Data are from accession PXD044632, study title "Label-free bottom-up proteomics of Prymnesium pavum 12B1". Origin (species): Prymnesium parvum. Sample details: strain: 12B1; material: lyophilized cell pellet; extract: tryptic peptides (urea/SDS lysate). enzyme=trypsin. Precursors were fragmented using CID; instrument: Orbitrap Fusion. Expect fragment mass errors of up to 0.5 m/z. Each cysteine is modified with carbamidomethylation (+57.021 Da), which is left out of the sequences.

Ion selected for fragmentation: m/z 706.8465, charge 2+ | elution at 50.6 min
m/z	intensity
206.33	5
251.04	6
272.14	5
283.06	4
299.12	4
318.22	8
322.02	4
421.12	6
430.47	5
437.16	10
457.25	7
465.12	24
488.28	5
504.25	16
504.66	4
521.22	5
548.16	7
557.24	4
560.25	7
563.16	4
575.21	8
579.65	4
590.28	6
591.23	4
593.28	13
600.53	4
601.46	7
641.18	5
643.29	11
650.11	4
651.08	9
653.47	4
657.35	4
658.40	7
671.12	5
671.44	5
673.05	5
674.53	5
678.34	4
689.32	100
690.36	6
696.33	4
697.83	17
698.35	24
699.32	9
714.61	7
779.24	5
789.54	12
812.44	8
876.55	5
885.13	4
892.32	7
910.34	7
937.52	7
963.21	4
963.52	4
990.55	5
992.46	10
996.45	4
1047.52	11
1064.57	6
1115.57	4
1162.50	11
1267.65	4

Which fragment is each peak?
488.28 [y5+], 601.46 [y6+ +L], 714.61 [y7+ +L], 1047.52 [y10+ +SDM], 1162.50 [y11+ +D], 251.04 [b2+ +IH], 699.32 [b6+], 812.44 [b7+ +L], 996.45 [b9+ +LA], 697.83 [precursor-H2O++]

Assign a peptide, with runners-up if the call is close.
IHDSDMLLANGAR
Reliability: secure
Runners-up: none